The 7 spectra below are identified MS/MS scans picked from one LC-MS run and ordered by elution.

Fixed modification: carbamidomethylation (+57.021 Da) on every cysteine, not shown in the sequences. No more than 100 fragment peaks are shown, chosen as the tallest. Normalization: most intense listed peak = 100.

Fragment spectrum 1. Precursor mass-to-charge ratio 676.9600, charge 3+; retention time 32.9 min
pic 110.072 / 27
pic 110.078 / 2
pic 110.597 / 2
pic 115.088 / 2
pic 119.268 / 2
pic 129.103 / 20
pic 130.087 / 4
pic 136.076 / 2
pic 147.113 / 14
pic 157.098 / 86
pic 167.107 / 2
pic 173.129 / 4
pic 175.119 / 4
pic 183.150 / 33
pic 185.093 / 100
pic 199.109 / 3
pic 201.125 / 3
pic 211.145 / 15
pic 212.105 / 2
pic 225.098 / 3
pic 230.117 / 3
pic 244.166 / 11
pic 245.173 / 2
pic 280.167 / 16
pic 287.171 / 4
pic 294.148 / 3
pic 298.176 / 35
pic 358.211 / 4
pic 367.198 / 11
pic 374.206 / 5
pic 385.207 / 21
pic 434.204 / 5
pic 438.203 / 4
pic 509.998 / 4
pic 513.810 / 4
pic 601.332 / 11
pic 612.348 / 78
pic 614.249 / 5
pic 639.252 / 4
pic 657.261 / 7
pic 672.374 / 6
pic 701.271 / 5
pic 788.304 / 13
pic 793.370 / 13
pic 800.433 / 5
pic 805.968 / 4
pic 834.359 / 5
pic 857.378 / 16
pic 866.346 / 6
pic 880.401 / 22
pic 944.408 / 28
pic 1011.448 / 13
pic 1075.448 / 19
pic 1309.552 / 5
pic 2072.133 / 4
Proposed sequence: SPISSGSGGSHMSGTSSSSGM[Oxidation]K
Reliability: good, 90%
Lower-ranked matches: none
Calculated monoisotopic mass: 2027.8524 Da; Bond coverage: 9 of 21; From protein: Mediator of RNA polymerase II transcription subunit 1 (MED1, Q15648); Precursor neutral mass: 2027.858 Da
Ion assignments:
| m/z | ion |
|---|---|
| 147.113 | y1 |
| 294.148 | y2 |
| 438.203 | y4 |
| 857.378 | y9 |
| 944.408 | y10 |
| 1075.448 | y11 |
| 866.346 | y19^2 |
| 185.093 | b2 |
| 298.176 | b3 |
| 385.207 | b4 |
| 129.103 | y1-H2O |
| 130.087 | y1-NH3 |
| 287.171 | y3-CH4SO |
| 374.206 | y4-CH4SO |
| 793.370 | y9-CH4SO |
| 880.401 | y10-CH4SO |
| 1011.448 | y11-CH4SO |
| 280.167 | b3-H2O |
| 367.198 | b4-H2O |
| 157.098 | a2 |
| 173.129 | int(IS-CO) |
| 183.150 | int(PI-CO) |
| 201.125 | int(IS) |
| 211.145 | int(PI) |
| 225.098 | int(SH) |
| 110.072 | immonium H |

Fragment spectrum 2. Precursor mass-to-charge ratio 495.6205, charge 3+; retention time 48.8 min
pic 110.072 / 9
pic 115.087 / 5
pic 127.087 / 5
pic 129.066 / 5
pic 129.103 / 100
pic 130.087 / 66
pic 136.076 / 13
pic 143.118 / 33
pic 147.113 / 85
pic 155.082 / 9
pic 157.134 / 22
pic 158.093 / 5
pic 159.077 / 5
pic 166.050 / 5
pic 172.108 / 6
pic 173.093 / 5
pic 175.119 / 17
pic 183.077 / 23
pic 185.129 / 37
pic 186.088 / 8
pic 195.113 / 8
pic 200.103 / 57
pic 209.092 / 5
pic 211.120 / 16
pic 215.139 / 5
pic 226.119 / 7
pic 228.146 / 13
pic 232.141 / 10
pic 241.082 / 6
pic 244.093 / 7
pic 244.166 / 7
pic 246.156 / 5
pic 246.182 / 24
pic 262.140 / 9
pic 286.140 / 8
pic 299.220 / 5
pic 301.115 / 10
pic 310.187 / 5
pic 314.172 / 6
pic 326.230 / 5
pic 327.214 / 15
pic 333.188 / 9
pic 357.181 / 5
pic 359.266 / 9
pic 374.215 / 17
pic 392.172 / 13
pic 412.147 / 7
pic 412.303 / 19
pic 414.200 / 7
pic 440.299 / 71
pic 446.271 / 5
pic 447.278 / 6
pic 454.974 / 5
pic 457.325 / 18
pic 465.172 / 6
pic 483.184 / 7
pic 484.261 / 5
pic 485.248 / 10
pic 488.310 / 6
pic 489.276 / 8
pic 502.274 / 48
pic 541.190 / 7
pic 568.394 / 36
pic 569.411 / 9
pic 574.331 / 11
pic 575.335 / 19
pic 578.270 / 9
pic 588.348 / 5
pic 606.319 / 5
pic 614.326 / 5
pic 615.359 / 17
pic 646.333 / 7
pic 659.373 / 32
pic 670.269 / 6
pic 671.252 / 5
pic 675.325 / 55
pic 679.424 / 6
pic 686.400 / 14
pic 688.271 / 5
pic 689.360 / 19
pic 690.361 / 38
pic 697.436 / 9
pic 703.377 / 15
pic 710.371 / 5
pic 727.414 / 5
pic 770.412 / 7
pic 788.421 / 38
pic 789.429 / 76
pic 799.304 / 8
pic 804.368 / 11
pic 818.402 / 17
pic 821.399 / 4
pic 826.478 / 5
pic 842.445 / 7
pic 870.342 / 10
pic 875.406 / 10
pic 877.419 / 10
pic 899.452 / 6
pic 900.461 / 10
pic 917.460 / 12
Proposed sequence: ARVLKEEGNELVK
Reliability: firm, 99%
Lower-ranked matches: none
Calculated monoisotopic mass: 1483.8358 Da; Bond coverage: 10 of 12; From protein: Mitochondrial import receptor subunit TOM34 (TOMM34, Q15785); Precursor neutral mass: 1483.840 Da
Ion assignments:
| m/z | ion |
|---|---|
| 147.113 | y1 |
| 246.182 | y2 |
| 359.266 | y3 |
| 488.310 | y4 |
| 659.373 | y6 |
| 788.421 | y7 |
| 917.460 | y8 |
| 228.146 | b2 |
| 327.214 | b3 |
| 440.299 | b4 |
| 568.394 | b5 |
| 697.436 | b6 |
| 826.478 | b7 |
| 129.103 | y1-H2O |
| 130.087 | y1-NH3 |
| 770.412 | y7-H2O |
| 899.452 | y8-H2O |
| 211.120 | b2-NH3 |
| 310.187 | b3-NH3 |
| 679.424 | b6-H2O |
| 299.220 | a3 |
| 412.303 | a4 |
| 301.115 | int(EGN) |
| 414.200 | int(GNEL) |

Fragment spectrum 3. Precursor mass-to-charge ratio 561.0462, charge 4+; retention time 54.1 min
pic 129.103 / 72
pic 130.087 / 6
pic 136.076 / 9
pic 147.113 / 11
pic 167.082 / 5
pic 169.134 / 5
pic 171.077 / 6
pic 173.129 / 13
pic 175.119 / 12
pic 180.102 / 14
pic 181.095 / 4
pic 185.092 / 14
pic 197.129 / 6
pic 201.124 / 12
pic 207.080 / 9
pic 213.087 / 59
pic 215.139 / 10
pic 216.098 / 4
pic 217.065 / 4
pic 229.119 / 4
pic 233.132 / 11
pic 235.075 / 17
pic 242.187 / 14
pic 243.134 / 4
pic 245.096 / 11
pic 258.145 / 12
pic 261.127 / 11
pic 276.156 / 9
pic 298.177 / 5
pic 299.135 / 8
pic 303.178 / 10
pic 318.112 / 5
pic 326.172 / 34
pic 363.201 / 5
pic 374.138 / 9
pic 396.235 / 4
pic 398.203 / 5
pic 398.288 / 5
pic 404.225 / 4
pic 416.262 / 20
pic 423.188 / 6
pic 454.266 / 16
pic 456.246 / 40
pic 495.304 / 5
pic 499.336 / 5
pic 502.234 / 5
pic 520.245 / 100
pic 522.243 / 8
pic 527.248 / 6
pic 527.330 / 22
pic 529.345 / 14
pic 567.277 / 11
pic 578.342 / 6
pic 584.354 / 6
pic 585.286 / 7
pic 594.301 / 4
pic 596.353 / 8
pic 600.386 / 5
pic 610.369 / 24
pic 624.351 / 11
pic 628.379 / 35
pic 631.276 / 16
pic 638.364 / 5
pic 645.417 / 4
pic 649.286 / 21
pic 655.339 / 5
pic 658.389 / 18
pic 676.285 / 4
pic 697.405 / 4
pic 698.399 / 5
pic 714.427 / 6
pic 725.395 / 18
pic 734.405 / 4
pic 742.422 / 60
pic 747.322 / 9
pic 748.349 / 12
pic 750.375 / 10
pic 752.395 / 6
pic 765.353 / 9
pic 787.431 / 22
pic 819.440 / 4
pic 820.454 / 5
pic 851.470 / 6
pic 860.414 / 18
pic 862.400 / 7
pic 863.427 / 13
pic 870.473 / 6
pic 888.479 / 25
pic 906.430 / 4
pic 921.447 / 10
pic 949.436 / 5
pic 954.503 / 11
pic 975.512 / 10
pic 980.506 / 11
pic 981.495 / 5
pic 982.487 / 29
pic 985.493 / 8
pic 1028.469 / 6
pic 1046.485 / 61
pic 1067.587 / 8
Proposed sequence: RKLETNPDIKPSNVEPM[Oxidation]EK
Reliability: firm, 99%
Lower-ranked matches: none
Calculated monoisotopic mass: 2240.1471 Da; Bond coverage: 15 of 18; From protein: Guanine nucleotide-binding protein-like 3 (GNL3, Q9BVP2); Precursor neutral mass: 2240.156 Da
Ion assignments:
| m/z | ion |
|---|---|
| 147.113 | y1 |
| 276.156 | y2 |
| 423.188 | y3 |
| 520.245 | y4 |
| 649.286 | y5 |
| 748.349 | y6 |
| 862.400 | y7 |
| 949.436 | y8 |
| 1046.485 | y9 |
| 750.375 | y13^2 |
| 398.288 | b3 |
| 527.330 | b4 |
| 628.379 | b5 |
| 742.422 | b6 |
| 954.503 | b8 |
| 1067.587 | b9 |
| 129.103 | y1-H2O |
| 130.087 | y1-NH3 |
| 258.145 | y2-H2O |
| 456.246 | y4-CH4SO |
| 502.234 | y4-H2O |
| 585.286 | y5-CH4SO |
| 631.276 | y5-H2O |
| 982.487 | y9-CH4SO |
| 1028.469 | y9-H2O |
| 610.369 | b5-H2O |
| 725.395 | b6-NH3 |
| 363.201 | b6-NH3^2 |
| 499.336 | a4 |
| 600.386 | a5 |
| 714.427 | a6 |
| 299.135 | int(PSN) |
| 326.172 | int(PDI) |
| 374.138 | int(EPM[Oxidation]) |
| 398.203 | int(PSNV) |
| 454.266 | int(PDIK) |
| 527.248 | int(PSNVE) |

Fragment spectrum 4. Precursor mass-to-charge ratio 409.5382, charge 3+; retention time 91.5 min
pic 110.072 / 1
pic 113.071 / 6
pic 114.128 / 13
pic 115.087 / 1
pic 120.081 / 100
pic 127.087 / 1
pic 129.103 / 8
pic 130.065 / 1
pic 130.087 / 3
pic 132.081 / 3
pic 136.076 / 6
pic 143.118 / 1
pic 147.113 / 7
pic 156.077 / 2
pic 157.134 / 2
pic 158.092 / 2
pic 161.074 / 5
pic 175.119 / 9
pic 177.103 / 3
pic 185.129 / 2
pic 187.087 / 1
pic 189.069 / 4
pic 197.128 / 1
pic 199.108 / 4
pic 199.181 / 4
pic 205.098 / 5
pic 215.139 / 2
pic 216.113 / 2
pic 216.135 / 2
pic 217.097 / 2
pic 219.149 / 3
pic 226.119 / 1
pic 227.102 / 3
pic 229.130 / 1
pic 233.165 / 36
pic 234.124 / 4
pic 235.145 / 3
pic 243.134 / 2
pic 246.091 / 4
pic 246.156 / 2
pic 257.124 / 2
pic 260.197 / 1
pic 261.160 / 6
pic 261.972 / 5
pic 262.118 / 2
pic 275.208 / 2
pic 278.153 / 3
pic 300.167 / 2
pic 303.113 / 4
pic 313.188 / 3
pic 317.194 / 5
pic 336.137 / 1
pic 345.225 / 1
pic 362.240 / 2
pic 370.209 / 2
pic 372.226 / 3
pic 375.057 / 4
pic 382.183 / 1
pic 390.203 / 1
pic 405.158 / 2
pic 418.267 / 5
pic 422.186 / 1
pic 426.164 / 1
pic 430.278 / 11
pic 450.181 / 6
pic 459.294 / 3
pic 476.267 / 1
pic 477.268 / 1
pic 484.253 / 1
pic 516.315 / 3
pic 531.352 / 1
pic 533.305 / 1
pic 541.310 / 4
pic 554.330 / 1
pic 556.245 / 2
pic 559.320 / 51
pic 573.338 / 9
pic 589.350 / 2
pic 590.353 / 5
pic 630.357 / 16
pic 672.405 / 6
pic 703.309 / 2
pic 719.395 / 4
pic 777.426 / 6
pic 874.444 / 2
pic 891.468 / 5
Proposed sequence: FGMNFGGGPSKK
Reliability: firm, 99%
Lower-ranked matches: none
Calculated monoisotopic mass: 1225.5914 Da; Bond coverage: 10 of 11; From protein: GRIP and coiled-coil domain-containing protein 1 (GCC1, Q96CN9); Precursor neutral mass: 1225.593 Da
Ion assignments:
| m/z | ion |
|---|---|
| 147.113 | y1 |
| 275.208 | y2 |
| 362.240 | y3 |
| 459.294 | y4 |
| 516.315 | y5 |
| 573.338 | y6 |
| 630.357 | y7 |
| 777.426 | y8 |
| 891.468 | y9 |
| 205.098 | b2 |
| 336.137 | b3 |
| 450.181 | b4 |
| 129.103 | y1-H2O |
| 130.087 | y1-NH3 |
| 874.444 | y9-NH3 |
| 187.087 | b2-H2O |
| 177.103 | a2 |
| 422.186 | a4 |
| 262.118 | int(FGG) |
| 303.113 | int(GMN) |
| 313.188 | int(PSK) |
| 370.209 | int(GPSK) |
| 120.081 | immonium F |

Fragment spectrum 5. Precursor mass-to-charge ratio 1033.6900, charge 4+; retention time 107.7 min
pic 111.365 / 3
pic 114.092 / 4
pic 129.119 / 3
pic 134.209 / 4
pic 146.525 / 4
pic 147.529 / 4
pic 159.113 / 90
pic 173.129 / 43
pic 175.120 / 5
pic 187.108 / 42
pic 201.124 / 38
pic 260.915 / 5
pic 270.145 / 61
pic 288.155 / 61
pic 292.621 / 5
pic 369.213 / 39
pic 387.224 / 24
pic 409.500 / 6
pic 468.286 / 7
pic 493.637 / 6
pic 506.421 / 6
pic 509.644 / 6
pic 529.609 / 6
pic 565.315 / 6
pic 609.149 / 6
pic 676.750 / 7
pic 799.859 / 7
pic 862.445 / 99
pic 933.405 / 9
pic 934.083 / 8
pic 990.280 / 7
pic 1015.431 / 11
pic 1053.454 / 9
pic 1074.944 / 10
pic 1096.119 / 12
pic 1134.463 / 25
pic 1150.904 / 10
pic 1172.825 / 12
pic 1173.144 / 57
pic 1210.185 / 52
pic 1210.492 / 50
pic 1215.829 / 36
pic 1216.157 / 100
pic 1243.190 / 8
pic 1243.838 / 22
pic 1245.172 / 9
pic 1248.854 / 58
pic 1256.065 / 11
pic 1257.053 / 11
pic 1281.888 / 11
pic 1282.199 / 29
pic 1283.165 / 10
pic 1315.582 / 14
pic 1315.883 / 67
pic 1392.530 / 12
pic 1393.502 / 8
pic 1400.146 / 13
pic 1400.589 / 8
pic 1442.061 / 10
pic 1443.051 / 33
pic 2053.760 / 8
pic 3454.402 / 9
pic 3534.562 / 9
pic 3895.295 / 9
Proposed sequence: SVTVVEDDEDEDGDDLLHHHHGSHCSSSGDPAEYNLR with an M+1 precursor
Reliability: good, 90%
Lower-ranked matches: none
Calculated monoisotopic mass: 4129.7216 Da; Bond coverage: 13 of 36; From protein: Prelamin-A/C (LMNA, P02545); Precursor neutral mass: 4130.731 Da (M+1 peak)
Ion assignments:
| m/z | ion |
|---|---|
| 175.120 | y1 |
| 565.315 | y4 |
| 862.445 | y7 |
| 1256.065 | y22^2 |
| 933.405 | y25^3 |
| 1096.119 | y29^3 |
| 1134.463 | y30^3 |
| 1172.825 | y31^3 |
| 1215.829 | y32^3 |
| 1248.854 | y33^3 |
| 1281.888 | y34^3 |
| 187.108 | b2 |
| 288.155 | b3 |
| 387.224 | b4 |
| 1243.838 | b34^3 |
| 270.145 | b3-H2O |
| 369.213 | b4-H2O |
| 468.286 | b5-H2O |
| 159.113 | a2 |
| 173.129 | int(VT-CO) |
| 201.124 | int(VT) |
| 1216.157 | y32^3 M+1 |

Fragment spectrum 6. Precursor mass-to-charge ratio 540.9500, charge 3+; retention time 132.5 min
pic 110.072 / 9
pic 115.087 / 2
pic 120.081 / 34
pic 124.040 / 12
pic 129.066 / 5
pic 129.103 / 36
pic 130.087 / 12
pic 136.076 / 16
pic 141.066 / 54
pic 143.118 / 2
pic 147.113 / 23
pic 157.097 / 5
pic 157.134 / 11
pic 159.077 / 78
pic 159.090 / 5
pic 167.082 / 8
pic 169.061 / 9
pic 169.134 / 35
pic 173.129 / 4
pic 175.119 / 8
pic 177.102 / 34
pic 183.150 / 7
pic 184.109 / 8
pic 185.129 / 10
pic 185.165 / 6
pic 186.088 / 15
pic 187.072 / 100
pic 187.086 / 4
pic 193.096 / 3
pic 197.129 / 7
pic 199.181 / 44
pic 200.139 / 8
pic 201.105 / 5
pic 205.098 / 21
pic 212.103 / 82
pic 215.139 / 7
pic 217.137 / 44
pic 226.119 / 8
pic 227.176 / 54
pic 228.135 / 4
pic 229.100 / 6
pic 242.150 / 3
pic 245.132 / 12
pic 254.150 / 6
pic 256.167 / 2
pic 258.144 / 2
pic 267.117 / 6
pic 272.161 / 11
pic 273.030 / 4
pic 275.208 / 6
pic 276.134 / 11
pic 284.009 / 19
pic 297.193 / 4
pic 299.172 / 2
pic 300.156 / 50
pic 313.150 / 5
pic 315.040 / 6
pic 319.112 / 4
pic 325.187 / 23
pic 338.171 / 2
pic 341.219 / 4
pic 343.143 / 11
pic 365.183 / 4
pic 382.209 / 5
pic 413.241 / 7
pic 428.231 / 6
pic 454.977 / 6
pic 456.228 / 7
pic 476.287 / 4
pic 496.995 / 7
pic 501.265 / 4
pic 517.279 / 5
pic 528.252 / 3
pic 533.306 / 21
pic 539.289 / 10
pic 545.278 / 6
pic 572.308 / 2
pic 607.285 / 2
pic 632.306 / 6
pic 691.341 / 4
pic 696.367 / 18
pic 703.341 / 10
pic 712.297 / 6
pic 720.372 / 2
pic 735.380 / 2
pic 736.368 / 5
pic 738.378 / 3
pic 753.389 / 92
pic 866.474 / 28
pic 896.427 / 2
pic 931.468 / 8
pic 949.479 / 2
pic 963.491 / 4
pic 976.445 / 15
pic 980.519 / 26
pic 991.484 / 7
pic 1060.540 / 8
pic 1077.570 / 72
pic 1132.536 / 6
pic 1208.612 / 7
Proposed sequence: GQ[Deamidated]ILMPNIGYGSNKK
Reliability: good, 90%
Lower-ranked matches: none
Calculated monoisotopic mass: 1619.8341 Da; Bond coverage: 12 of 14; From protein: Large ribosomal subunit protein eL32 (RPL32, P62910); Precursor neutral mass: 1619.828 Da
Ion assignments:
| m/z | ion |
|---|---|
| 147.113 | y1 |
| 275.208 | y2 |
| 476.287 | y4 |
| 533.306 | y5 |
| 696.367 | y6 |
| 753.389 | y7 |
| 866.474 | y8 |
| 980.519 | y9 |
| 1077.570 | y10 |
| 539.289 | y10^2 |
| 1208.612 | y11 |
| 187.072 | b2 |
| 300.156 | b3 |
| 413.241 | b4 |
| 129.103 | y1-H2O |
| 130.087 | y1-NH3 |
| 735.380 | y7-H2O |
| 736.368 | y7-NH3 |
| 963.491 | y9-NH3 |
| 1060.540 | y10-NH3 |
| 169.061 | b2-H2O |
| 159.077 | a2 |
| 272.161 | a3 |
| 184.109 | int(PN-CO) |
| 199.181 | int(IL-CO) |
| 200.139 | int(NI-CO) |
| 201.105 | int(MP-CO) |
| 212.103 | int(PN) |
| 217.137 | int(LM-CO) |
| 227.176 | int(IL) |
| 228.135 | int(NI) |
| 229.100 | int(MP) |
| 245.132 | int(LM) |
| 325.187 | int(PNI) |
| 343.143 | int(MPN) |
| 382.209 | int(PNIG) |
| 456.228 | int(LMPN) |
| 136.076 | immonium Y |

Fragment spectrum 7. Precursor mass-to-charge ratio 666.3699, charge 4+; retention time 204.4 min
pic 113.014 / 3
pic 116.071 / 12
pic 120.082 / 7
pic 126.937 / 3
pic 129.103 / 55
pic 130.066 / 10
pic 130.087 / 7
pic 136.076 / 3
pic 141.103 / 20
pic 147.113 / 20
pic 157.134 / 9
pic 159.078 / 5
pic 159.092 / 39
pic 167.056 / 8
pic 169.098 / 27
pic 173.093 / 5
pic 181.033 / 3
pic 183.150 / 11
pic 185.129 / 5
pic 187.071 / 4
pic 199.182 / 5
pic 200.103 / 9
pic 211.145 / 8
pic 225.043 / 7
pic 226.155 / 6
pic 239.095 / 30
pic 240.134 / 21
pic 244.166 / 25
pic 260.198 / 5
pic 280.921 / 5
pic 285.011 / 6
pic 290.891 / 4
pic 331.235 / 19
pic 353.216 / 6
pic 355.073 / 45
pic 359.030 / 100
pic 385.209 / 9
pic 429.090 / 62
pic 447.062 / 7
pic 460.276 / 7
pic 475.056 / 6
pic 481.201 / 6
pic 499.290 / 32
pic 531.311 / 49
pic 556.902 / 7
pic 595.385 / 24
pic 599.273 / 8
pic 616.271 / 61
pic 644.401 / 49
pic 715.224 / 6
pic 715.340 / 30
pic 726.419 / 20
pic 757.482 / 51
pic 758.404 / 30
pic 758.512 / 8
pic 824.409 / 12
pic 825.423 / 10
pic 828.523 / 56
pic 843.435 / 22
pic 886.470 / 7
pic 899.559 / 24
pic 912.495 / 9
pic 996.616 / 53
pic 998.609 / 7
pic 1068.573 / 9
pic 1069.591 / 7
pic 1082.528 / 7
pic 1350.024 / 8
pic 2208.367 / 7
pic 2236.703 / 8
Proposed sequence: RSEQDVKPKPVDATDPAALIAEALK
Reliability: firm, 99%
Lower-ranked matches: none
Calculated monoisotopic mass: 2661.4337 Da; Bond coverage: 14 of 24; From protein: Mitochondrial fission regulator 1 (MTFR1, Q15390); Precursor neutral mass: 2661.450 Da
Ion assignments:
| m/z | ion |
|---|---|
| 147.113 | y1 |
| 260.198 | y2 |
| 331.235 | y3 |
| 460.276 | y4 |
| 531.311 | y5 |
| 644.401 | y6 |
| 757.482 | y7 |
| 828.523 | y8 |
| 899.559 | y9 |
| 996.616 | y10 |
| 616.271 | b5 |
| 715.340 | b6 |
| 843.435 | b7 |
| 1068.573 | b9 |
| 129.103 | y1-H2O |
| 130.087 | y1-NH3 |
| 825.423 | b7-H2O |
| 240.134 | int(PAA) |
| 385.209 | int(IAEA) |
| 599.273 | int(PVDATD) |

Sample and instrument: Sample origin: Homo sapiens. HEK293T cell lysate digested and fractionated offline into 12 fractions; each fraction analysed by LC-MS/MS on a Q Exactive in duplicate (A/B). Sample details: strain: HEK293T; material: cells; method: Q Exactive, data-dependent MS/MS. Proteins were digested with trypsin. Which fragmentation method? HCD.